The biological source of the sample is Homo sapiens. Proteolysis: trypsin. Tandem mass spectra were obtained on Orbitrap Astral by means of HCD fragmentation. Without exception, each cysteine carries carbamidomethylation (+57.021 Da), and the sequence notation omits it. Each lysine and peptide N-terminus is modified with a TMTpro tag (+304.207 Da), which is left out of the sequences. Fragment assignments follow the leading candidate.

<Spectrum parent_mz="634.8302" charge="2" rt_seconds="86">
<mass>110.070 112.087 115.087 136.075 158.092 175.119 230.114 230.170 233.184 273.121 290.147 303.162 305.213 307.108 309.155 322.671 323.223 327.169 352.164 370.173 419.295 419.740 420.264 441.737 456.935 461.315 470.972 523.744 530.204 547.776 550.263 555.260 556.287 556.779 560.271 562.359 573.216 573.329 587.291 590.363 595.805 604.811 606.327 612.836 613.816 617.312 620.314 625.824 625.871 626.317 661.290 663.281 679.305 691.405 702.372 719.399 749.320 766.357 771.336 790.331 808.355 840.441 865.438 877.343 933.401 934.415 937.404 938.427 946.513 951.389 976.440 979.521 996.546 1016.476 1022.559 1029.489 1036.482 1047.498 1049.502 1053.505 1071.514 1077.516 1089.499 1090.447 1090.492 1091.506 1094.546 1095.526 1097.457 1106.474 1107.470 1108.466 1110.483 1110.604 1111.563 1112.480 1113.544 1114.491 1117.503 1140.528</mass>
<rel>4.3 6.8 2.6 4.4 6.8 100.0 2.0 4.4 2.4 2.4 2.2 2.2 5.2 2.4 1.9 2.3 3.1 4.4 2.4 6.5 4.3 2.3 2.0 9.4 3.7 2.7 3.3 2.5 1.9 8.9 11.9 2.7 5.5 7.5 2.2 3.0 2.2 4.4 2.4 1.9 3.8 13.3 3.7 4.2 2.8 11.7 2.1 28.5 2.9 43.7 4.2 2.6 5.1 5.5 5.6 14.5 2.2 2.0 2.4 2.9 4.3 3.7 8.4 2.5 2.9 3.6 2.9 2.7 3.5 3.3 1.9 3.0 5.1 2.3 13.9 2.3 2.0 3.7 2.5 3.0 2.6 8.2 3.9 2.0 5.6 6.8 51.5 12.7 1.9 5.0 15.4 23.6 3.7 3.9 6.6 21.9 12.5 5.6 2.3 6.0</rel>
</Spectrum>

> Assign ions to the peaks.
- y1, 175.119
- y2, 290.147
- y4, 550.263
- y5, 679.305
- y6, 808.355
- b1, 461.315
- b2, 590.363
- b3, 719.399
- b4^2+, 441.737
- b5, 979.521
- b6, 1094.546
- b6^2+, 547.776
- y1-17, 158.092
- y2-17, 273.121
- y3-17, 370.173
- y5-18, 661.290
- y6-18, 790.331
- b2-17, 573.329
- b3-17, 702.372
- b4-17, 865.438
- b6-17, 1077.516
- a2, 562.359
- a3, 691.405
- precursor-18^2+, 625.824
- precursor-17^2+, 626.317
- imm R-17, 112.087
- imm Y, 136.075
- whole tag, 305.213

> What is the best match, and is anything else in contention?
1. REEYPDR	0.98

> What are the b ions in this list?
b1, b2, b3, b4, b5 and b6.

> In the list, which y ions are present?
y1, y2, y4, y5 and y6.

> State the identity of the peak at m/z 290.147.
m/z 290.147 is assigned as y2, that is, the last 2 residues (DR), charge 1+.